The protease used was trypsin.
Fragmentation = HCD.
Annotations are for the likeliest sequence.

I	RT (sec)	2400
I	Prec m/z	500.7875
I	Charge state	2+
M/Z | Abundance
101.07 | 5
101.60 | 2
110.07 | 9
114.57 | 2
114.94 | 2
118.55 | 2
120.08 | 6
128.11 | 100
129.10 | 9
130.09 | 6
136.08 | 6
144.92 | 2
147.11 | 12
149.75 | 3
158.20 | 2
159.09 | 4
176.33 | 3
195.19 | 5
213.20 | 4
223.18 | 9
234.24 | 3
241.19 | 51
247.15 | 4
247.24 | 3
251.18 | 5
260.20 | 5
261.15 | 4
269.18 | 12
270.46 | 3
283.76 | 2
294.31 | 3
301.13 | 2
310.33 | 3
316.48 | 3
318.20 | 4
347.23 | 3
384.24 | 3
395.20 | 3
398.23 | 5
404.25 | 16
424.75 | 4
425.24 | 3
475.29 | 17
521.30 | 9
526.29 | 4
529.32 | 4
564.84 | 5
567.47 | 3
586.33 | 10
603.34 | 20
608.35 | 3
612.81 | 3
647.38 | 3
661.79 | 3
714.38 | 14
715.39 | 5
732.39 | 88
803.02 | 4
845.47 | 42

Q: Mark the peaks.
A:
mz,ion
101.07,immonium Q
128.11,a1
129.10,y1-H2O
130.09,y1-NH3
147.11,y1
241.19,a2
251.18,b2-H2O
260.20,y2
269.18,b2
347.23,y3
398.23,b3
404.25,y4
475.29,y5
526.29,b4
586.33,y6-NH3
603.34,y6
714.38,y7-H2O
732.39,y7
845.47,y8

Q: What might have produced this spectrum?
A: [+42.0106]-LLEQAGSLK
Conf.: 99%

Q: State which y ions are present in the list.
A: y1, y2, y3, y4, y5, y6, y7 and y8.